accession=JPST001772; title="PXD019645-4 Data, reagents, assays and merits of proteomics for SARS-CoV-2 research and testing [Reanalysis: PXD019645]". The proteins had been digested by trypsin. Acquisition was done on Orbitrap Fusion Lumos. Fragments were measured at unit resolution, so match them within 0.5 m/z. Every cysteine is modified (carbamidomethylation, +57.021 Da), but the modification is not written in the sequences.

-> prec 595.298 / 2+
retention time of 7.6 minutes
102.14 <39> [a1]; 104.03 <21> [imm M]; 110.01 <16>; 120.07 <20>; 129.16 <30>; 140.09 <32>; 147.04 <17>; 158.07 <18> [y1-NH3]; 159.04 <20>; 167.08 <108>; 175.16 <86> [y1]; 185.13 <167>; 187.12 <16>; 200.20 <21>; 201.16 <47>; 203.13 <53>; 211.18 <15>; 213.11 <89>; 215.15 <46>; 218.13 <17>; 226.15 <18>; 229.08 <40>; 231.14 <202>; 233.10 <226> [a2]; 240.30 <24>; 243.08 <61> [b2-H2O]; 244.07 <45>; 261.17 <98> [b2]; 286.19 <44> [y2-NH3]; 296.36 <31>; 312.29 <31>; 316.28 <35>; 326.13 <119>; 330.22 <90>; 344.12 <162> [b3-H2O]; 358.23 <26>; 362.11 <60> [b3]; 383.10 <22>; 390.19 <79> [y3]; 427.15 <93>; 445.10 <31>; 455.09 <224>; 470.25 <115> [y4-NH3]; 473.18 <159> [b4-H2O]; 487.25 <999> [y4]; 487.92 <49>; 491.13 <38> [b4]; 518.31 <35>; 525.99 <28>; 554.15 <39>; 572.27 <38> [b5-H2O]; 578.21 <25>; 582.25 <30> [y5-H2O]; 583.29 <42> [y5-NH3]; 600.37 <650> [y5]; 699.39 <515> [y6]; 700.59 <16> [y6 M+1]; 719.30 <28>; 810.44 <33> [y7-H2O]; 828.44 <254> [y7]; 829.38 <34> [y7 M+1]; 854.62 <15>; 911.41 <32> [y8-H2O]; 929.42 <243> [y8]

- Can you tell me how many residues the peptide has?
  10 amino acid residues.

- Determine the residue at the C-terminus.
  Arginine [R].

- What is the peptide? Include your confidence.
  #1 EMTEVLPSQR: confident, 99%

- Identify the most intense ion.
  Peak m/z 487.25 -> y4: the last 4 residues (PSQR), charge 1+.

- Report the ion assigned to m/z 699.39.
  Assignment for m/z 699.39: y6, i.e. the last 6 residues (VLPSQR), charge 1+.